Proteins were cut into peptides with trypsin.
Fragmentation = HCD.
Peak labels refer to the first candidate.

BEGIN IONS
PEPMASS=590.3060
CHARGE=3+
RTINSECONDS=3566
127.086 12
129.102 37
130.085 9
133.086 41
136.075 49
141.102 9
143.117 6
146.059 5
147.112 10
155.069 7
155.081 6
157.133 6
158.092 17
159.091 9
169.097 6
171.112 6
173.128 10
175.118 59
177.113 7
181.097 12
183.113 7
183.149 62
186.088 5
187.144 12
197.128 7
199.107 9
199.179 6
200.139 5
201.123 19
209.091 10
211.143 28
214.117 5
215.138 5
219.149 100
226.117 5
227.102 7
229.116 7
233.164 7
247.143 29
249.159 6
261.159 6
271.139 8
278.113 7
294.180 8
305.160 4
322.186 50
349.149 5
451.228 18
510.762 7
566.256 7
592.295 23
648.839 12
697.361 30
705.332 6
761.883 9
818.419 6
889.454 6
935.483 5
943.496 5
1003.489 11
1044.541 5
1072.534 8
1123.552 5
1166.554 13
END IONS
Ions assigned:
  175.12 y1 +R
  322.19 y2 +F
  451.23 y3 +E
  226.12 y3 2+
  566.26 y4 +D
  510.76 y8 2+
  592.30 y9 2+ +Y
  648.84 y10 2+ +I
  697.36 y11 2+ +P
  761.88 y12 2+ +E
  247.14 b2 +FV
  158.09 y1-NH3
  305.16 y2-NH3
  705.33 y5-NH3
  818.42 y6-NH3
  889.45 y7-NH3
  1003.49 y8-NH3
  1166.55 y9-NH3
  219.15 a2
  183.15 internal PI-CO
  186.09 internal NA
  199.11 internal EP-CO
  201.12 internal VE-CO
  209.09 internal EP-H2O
  211.14 internal PI
  227.10 internal EP
  229.12 internal VE
  278.11 internal YN
  349.15 internal YNA
  136.08 imm. Y
Likeliest peptide: FVEPIYNAIRDEFR (high, 99%)
PTMs: none | Molecular formula: C82H121N21O23 | Precursor error: +1.0 ppm | Explained intensity: 67% | Backbone bonds with an ion: 9 of 13 | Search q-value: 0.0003 | Measured neutral mass: 1767.896 Da